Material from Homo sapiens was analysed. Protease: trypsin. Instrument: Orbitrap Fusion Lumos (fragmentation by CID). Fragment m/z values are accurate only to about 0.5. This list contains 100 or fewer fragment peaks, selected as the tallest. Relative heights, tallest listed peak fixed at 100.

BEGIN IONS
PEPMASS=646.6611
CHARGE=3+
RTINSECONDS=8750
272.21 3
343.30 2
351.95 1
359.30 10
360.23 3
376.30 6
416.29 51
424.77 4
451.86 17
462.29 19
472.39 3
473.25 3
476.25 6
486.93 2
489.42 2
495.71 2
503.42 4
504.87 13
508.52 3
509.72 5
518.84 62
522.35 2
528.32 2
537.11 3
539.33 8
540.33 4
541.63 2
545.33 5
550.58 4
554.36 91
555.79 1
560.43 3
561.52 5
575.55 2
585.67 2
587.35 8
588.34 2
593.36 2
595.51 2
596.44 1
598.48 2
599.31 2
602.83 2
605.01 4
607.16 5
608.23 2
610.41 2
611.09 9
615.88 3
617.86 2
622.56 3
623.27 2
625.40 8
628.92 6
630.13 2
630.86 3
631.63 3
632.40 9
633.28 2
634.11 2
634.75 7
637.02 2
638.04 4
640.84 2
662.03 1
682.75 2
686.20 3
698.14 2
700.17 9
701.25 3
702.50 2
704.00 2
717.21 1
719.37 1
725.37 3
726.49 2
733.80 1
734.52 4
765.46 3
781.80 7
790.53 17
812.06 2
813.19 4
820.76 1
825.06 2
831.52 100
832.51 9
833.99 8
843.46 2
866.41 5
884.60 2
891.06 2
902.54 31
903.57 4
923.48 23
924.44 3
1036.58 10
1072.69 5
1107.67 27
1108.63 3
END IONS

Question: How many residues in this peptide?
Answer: It contains 15 residues.

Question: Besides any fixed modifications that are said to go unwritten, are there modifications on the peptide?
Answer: Yes, modified as follows: a TMT 6/10/11-plex tag on the N-terminus, carbamidomethylation on C2 and oxidation on M5.

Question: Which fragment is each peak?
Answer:
* 272.21 = y2
* 359.30 = y3
* 472.39 = y4
* 587.35 = y5
* 734.52 = y6
* 831.52 = y7
* 416.29 = y7^2+
* 902.54 = y8
* 451.86 = y8^2+
* 508.52 = y9^2+
* 1072.69 = y10
* 343.30 = b1
* 503.42 = b2
* 632.40 = b3
* 866.41 = b5
* 923.48 = b6
* 462.29 = b6^2+
* 1036.58 = b7
* 518.84 = b7^2+
* 1107.67 = b8
* 554.36 = b8^2+
* 790.53 = b12^2+
* 833.99 = b13^2+
* 360.23 = y3 13C
* 588.34 = y5 13C
* 633.28 = b3 13C
* 832.51 = y7 13C
* 903.57 = y8 13C
* 924.44 = b6 13C
* 1108.63 = b8 13C

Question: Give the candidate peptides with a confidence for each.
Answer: [TMT6plex]-IC[Carbamidomethyl]ESM[Oxidation]GLAPFDLSPR
Assignment confidence: confident
Lower-ranked matches: none

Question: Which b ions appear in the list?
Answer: b1, b2, b3, b5, b6, b7, b8, b12 and b13.